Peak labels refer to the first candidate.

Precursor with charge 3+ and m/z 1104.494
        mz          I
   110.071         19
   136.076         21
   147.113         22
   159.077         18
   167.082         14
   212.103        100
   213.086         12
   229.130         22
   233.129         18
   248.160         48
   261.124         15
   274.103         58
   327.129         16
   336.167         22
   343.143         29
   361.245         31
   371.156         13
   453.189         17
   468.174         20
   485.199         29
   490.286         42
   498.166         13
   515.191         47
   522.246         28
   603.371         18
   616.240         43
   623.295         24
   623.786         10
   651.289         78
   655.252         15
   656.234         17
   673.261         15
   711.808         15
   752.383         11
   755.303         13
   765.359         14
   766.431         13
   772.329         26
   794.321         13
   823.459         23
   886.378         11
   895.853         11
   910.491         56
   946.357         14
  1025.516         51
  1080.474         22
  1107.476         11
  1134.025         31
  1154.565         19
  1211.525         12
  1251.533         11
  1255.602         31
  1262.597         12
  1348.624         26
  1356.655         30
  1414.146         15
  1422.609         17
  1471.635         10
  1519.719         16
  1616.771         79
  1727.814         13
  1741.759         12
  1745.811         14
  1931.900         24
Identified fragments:
110.07,imm. H
136.08,imm. Y
147.11,y1+
159.08,b2+
212.10,int. PN
213.09,int. DP
233.13,int. PY-CO
248.16,y2+
261.12,int. PY
274.10,b3+
327.13,int. DPN
336.17,int. PTH
343.14,int. PNM
361.25,y3+
371.16,b4+
453.19,int. HWE
468.17,b5-NH3+
485.20,b5+
490.29,y4+
515.19,int. PNMGD
522.25,int. PTHW
603.37,y5+
616.24,b6+
651.29,int. PTHWE
655.25,b7-H2O+
656.23,b7-NH3+
673.26,b7+
766.43,y6+
823.46,y7+
910.49,y8+
946.36,b10+
1025.52,y9+
1134.03,y19++
1154.57,y10+
1255.60,y11+
1262.60,y22++
1348.62,y24++
1356.66,y12+
1414.15,y25++
1519.72,y13+
1616.77,y14+
1727.81,y15-H2O+
1745.81,y15+
1931.90,y16+
Possible identities:
- TGDPNMGDSAVPTHWEPYTTEN(+0.98)SGYLEITK | very high
Modifications: deamidation on N22
Calculated mass: 3310.4612 Da
Explained intensity: 81%
Bonds covered: 25 of 29
Taxon: Homo sapiens
Order not fixed by the main ion series: T1-G2, S9-A10, P12-H14

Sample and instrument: Derived from Homo sapiens. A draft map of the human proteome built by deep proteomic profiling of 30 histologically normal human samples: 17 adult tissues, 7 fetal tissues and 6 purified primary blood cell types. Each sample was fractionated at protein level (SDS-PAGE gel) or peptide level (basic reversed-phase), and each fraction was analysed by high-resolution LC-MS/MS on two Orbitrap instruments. Experimental condition: clinical group: histologically normal; time: adult; material: pancreas; extract: basic reversed-phase peptide fractionation; method: basic reversed-phase fractionation, LTQ Orbitrap Elite; fraction: 06. The digesting enzyme was trypsin. Fragmentation: HCD.